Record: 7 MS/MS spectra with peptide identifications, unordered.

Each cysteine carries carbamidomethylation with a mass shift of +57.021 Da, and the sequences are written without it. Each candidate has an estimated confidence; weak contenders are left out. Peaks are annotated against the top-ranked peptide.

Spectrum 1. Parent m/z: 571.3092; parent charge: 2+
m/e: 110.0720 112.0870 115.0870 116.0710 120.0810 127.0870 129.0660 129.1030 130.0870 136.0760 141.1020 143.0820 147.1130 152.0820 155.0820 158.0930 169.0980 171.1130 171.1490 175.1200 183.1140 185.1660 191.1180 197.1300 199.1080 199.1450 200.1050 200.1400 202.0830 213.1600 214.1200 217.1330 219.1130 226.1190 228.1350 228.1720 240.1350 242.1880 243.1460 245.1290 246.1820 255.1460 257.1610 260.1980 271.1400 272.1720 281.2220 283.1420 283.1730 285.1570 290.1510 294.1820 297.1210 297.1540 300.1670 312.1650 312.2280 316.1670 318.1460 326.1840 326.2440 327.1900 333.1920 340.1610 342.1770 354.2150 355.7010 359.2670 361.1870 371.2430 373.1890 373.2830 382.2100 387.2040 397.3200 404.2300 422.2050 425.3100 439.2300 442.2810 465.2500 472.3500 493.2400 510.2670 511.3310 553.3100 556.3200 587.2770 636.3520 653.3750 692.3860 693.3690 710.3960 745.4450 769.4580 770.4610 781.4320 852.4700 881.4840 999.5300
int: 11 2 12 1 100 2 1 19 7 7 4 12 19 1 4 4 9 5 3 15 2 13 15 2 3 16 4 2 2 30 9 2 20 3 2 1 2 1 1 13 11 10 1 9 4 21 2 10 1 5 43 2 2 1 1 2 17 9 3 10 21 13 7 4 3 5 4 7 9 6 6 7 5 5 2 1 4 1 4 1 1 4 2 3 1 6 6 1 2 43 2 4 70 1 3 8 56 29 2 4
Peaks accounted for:
y(1) +R: 175.1200
y(2) +P: 272.1720
y(3) +V: 371.2430
y(5) +GQ: 556.3200
y(6) +P: 653.3750
y(6)++: 327.1900
y(7) +G: 710.3960
y(7)++: 355.7010
y(8) +A: 781.4320
y(9) +A: 852.4700
y(10) +F: 999.5300
b(2) +AA: 143.0820
b(3) +F: 290.1510
b(4) +A: 361.1870
y(1)-NH3: 158.0930
y(2)-NH3: 255.1460
y(3)-NH3: 354.2150
y(6)-NH3: 636.3520
y(7)-NH3: 693.3690
a(2): 115.0870
a(4): 333.1920
internal-GP-CO: 127.0870
internal-AG: 129.0660
internal-GP: 155.0820
internal-AF-CO: 191.1180
internal-VP: 197.1300
internal-AAG: 200.1050
internal-QV-CO: 200.1400
internal-AF: 219.1130
internal-AGP: 226.1190
internal-QV: 228.1350
internal-PGQ: 283.1420
internal-GQV: 285.1570
internal-AAGP: 297.1540
internal-GPGQ: 340.1610
internal-PGQV: 382.2100
imm R-NH3: 112.0870
imm F: 120.0810
Peptide call: AAFAAGPGQVPR
Confidence in the match: 99%
Chemical formula: C51H80N16O14; Bond coverage: 9 of 11; Observed mass: 1140.604 Da

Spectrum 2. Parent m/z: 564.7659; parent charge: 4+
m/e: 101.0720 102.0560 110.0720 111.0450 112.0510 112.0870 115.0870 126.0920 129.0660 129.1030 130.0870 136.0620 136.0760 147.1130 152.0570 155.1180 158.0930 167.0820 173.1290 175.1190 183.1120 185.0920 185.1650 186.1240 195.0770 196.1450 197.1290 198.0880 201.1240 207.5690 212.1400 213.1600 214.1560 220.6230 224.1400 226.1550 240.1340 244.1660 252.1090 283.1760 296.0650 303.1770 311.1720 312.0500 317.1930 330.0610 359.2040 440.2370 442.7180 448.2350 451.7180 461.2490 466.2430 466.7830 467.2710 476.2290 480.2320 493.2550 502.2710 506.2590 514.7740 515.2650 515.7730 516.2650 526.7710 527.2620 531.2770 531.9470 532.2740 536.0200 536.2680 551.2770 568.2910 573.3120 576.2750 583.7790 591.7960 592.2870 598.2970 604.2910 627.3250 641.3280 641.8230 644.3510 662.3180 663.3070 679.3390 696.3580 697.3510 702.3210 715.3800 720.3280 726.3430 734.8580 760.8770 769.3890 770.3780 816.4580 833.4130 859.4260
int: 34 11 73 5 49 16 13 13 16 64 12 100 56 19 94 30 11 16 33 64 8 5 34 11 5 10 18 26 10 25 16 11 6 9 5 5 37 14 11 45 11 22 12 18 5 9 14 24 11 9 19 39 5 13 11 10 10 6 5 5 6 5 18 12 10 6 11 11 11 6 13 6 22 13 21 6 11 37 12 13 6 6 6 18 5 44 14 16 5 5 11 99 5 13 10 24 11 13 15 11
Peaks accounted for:
y(1) +R: 175.1190
y(2) +Q: 303.1770
y(3) +H: 440.2370
y(3)++: 220.6230
y(4) +Q: 568.2910
y(5) +Q: 696.3580
y(6) +Y: 859.4260
b(4): 493.2550
y(1)-NH3: 158.0930
y(4)-NH3: 551.2770
y(5)-NH3: 679.3390
y(12)-H3PO4++: 769.3890
y(13)-H3PO4++: 833.4130
b(2)-H2O: 224.1400
b(4)-NH3: 476.2290
b(5)-NH3: 604.2910
a(1): 101.0720
a(2): 214.1560
imm E: 102.0560
imm H: 110.0720
imm R-NH3: 112.0870
imm Y: 136.0760
Peptide call: QLNHQPS(ph)REQVYQQHQR
Confidence in the match: 98%
Chemical formula: C91H143N34O32P; Bond coverage: 7 of 16; Observed mass: 2255.034 Da

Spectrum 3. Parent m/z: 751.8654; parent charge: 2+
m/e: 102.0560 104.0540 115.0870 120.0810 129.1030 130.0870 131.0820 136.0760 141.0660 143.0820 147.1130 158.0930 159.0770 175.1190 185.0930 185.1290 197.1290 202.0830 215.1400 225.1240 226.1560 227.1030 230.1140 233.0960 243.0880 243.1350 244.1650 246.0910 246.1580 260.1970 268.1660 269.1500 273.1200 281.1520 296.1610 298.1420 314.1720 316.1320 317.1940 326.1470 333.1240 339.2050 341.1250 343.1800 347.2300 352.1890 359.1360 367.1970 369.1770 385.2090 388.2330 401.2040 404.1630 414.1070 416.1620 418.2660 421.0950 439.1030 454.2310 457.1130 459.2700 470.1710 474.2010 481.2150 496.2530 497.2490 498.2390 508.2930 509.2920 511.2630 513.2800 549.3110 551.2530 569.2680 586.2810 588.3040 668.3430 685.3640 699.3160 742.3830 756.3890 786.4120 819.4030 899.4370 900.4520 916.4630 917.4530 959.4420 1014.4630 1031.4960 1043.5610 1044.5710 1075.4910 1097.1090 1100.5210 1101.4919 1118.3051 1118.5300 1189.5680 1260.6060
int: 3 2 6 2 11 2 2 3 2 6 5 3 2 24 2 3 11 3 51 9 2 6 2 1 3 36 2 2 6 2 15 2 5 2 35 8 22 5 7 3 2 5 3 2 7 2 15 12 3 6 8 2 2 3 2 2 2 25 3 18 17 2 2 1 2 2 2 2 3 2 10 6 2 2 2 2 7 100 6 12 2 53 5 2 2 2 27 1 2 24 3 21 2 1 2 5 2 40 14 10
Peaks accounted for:
y(1) +R: 175.1190
y(2) +A: 246.1580
y(3) +A: 317.1940
y(4) +A: 388.2330
y(5) +A: 459.2700
y(6) +E: 588.3040
y(7) +P: 685.3640
y(8) +T: 786.4120
y(9) +M: 917.4530
y(10) +N: 1031.4960
y(11) +S: 1118.5300
y(12) +A: 1189.5680
y(13) +A: 1260.6060
b(2) +EL: 243.1350
b(3) +A: 314.1720
b(4) +A: 385.2090
b(6) +SN: 586.2810
y(1)-NH3: 158.0930
y(7)-NH3: 668.3430
y(9)-H2O: 899.4370
y(10)-NH3: 1014.4630
y(11)-H2O: 1100.5210
y(11)-NH3: 1101.4919
y(11)-NH3++: 551.2530
b(2)-H2O: 225.1240
b(3)-H2O: 296.1610
b(4)-H2O: 367.1970
b(5)-H2O: 454.2310
b(7)-H2O: 699.3160
a(1): 102.0560
a(2): 215.1400
internal-AA-CO: 115.0870
internal-AS-CO: 131.0820
internal-AS-H2O: 141.0660
internal-AA: 143.0820
internal-AS: 159.0770
internal-LA: 185.1290
internal-SN: 202.0830
internal-PE: 227.1030
internal-AAS: 230.1140
internal-MT: 233.0960
internal-NM: 246.0910
internal-ASN: 273.1200
internal-PEA: 298.1420
internal-SNM: 333.1240
internal-PEAA: 369.1770
internal-ASNM: 404.1630
imm M: 104.0540
Peptide call: ELAASNMTPEAAAAR
Confidence in the match: 99%
Chemical formula: C61H103N19O23S; Bond coverage: 13 of 14; Observed mass: 1501.716 Da

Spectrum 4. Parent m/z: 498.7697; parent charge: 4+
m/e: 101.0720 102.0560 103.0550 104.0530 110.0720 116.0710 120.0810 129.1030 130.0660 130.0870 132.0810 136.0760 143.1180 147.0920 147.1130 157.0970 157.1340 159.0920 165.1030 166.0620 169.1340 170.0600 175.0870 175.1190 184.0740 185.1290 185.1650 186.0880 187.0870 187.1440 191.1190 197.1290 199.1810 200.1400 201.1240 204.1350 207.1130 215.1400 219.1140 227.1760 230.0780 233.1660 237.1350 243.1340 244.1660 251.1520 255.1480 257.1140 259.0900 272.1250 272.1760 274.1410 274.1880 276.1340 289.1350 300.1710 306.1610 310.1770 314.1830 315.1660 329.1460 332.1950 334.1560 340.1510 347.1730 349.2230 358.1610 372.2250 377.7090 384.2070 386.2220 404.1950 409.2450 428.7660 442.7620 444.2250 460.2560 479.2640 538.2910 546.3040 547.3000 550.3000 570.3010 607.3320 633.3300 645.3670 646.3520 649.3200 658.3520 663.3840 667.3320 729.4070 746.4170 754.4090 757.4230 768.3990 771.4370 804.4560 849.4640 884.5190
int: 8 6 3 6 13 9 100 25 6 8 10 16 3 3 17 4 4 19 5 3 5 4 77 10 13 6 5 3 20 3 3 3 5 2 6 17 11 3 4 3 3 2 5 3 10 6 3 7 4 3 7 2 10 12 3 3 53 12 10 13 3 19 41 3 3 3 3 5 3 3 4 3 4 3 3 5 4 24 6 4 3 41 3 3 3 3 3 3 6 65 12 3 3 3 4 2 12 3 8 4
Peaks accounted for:
y(1) +K: 147.1130
y(2) +Y: 310.1770
y(3) +V: 409.2450
y(4) +E: 538.2910
y(5) +E: 667.3320
b(2)++ +KK: 129.1030
b(6): 658.3520
b(7) +I: 771.4370
b(7)++: 386.2220
b(8) +L: 884.5190
b(8)++: 442.7620
b(12)++: 663.3840
y(1)-NH3: 130.0870
y(5)-H2O: 649.3200
b(7)-NH3: 754.4090
b(7)-NH3++: 377.7090
internal-VND: 329.1460
internal-DLE-H2O: 340.1510
internal-DLE: 358.1610
imm E: 102.0560
imm Y: 136.0760
Peptide call: KKSEANILVNDLEEVYK
Confidence in the match: 99%
Chemical formula: C88H146N22O30; Bond coverage: 9 of 16; Observed mass: 1991.050 Da

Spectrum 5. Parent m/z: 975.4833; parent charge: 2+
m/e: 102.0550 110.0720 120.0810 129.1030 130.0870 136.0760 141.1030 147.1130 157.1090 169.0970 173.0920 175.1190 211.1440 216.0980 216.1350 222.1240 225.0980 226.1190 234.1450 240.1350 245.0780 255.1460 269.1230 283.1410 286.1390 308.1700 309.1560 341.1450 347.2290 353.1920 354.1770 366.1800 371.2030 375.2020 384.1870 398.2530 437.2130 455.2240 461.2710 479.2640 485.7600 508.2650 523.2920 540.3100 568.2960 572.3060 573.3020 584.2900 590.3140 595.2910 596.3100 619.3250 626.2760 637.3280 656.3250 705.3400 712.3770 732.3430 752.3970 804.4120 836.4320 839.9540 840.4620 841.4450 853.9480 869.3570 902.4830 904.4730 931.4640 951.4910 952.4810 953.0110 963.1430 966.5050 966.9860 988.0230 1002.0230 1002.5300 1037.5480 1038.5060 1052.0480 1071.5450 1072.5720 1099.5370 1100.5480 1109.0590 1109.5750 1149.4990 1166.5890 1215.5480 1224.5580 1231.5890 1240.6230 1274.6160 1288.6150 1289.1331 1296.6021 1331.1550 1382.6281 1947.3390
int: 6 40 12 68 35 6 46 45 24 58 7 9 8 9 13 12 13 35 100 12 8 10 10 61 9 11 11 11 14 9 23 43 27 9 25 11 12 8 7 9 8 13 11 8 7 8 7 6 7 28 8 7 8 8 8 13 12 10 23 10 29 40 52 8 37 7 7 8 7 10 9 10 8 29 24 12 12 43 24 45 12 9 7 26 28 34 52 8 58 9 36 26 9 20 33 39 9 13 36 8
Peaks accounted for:
y(1) +K: 147.1130
y(2) +S: 234.1450
y(3) +H: 371.2030
y(4) +H: 508.2650
y(5) +S: 595.2910
y(7) +LQ: 836.4320
y(9) +SD: 1038.5060
y(10) +W: 1224.5580
y(12) +SA: 1382.6281
b(2) +AP: 169.0970
b(3) +A: 240.1350
b(4) +N: 354.1770
b(5) +T: 455.2240
y(1)-H2O: 129.1030
y(1)-NH3: 130.0870
y(2)-H2O: 216.1350
y(3)-H2O: 353.1920
y(6)-H2O: 705.3400
b(3)-H2O: 222.1240
b(5)-H2O: 437.2130
b(7)-H2O: 637.3280
a(2): 141.1030
internal-PAN: 283.1410
internal-PANT: 384.1870
imm H: 110.0720
Peptide call: APANTLSAWSDLQSHHSK
Confidence in the match: 90%
Chemical formula: C84H128N26O28; Bond coverage: 13 of 17; Observed mass: 1948.952 Da

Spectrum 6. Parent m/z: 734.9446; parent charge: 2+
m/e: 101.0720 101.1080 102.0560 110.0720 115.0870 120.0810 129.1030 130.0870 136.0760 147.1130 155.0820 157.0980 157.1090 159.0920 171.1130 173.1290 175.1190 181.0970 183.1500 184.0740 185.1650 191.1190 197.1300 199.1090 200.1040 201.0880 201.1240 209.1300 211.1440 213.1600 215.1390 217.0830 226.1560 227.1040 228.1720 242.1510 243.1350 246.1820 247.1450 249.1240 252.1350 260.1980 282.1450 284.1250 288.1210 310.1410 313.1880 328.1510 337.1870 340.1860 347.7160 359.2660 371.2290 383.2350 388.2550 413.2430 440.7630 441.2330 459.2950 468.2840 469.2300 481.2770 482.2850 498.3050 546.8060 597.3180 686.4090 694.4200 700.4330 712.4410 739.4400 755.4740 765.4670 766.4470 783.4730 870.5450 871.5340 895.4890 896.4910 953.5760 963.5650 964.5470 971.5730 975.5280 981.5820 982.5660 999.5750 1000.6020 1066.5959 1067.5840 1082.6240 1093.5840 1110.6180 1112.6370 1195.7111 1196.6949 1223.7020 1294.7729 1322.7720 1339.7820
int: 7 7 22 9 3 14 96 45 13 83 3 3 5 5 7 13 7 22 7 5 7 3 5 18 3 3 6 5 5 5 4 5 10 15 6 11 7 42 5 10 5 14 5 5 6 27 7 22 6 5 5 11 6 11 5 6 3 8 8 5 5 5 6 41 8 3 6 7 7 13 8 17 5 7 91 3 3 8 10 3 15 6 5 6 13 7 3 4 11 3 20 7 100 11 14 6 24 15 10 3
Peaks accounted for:
y(1) +K: 147.1130
y(2) +V: 246.1820
y(3) +I: 359.2660
y(6) +PTE: 686.4090
y(9) +LTA: 971.5730
b(4): 498.3050
b(6) +LT: 712.4410
b(7) +A: 783.4730
b(8)++ +P: 440.7630
b(9) +T: 981.5820
b(10) +E: 1110.6180
b(11) +I: 1223.7020
b(12) +V: 1322.7720
y(1)-H2O: 129.1030
y(1)-NH3: 130.0870
y(2)-H2O: 228.1720
y(7)-H2O: 739.4400
y(9)-H2O: 953.5760
y(12)-H2O: 1294.7729
b(4)-NH3: 481.2770
b(6)-H2O: 694.4200
b(6)-H2O++: 347.7160
b(7)-H2O: 765.4670
b(7)-NH3: 766.4470
b(7)-H2O++: 383.2350
b(9)-H2O: 963.5650
b(9)-NH3: 964.5470
b(9)-H2O++: 482.2850
b(10)-NH3: 1093.5840
b(10)-H2O++: 546.8060
a(7): 755.4740
a(10): 1082.6240
a(11): 1195.7111
internal-PT-CO: 171.1130
internal-PT-H2O: 181.0970
internal-IV-CO: 185.1650
internal-LT-H2O: 197.1300
internal-PT: 199.1090
internal-IV: 213.1600
internal-LT: 215.1390
internal-EI: 243.1350
internal-PTE-H2O: 310.1410
internal-PTE: 328.1510
internal-PTEI: 441.2330
imm K: 101.1080
imm E: 102.0560
Peptide call: RLIDLTAPTEIVK
Confidence in the match: 99%
Chemical formula: C66H117N17O20; Bond coverage: 8 of 12; Observed mass: 1467.875 Da

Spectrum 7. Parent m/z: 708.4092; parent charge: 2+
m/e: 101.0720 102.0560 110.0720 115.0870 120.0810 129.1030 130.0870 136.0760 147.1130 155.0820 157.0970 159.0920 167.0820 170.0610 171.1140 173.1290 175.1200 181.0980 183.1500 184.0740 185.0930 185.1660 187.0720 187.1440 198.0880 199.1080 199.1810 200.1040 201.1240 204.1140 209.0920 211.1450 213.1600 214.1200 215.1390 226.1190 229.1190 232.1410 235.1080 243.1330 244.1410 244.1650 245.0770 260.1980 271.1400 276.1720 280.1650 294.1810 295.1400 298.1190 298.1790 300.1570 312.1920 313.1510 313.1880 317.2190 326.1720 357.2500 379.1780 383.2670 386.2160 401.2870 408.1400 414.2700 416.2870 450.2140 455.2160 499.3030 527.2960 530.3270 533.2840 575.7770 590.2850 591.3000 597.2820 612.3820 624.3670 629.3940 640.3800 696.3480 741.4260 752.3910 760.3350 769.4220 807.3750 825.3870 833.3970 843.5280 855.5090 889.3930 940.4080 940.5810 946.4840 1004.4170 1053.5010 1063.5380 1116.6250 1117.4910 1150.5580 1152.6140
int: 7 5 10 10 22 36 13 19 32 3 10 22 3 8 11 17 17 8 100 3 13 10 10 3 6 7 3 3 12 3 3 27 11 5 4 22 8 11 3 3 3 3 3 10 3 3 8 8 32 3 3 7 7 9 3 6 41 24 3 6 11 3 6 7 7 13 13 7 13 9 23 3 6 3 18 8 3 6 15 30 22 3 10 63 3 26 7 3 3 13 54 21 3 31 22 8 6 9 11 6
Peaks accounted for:
y(1) +K: 147.1130
y(2) +L: 260.1980
y(3) +P: 357.2500
b(2) +EG: 187.0720
b(3) +L: 300.1570
b(7): 833.3970
b(8) +I: 946.4840
y(1)-H2O: 129.1030
y(1)-NH3: 130.0870
a(1): 102.0560
imm F: 120.0810
Peptide call: EGLFKEEILPLK
Confidence in the match: 90%
Chemical formula: C67H110N14O19; Bond coverage: 7 of 11; Observed mass: 1414.804 Da

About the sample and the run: The biological source of the sample is Neurospora crassa. For digestion, trypsin was used. The instrument in this experiment was Q Exactive.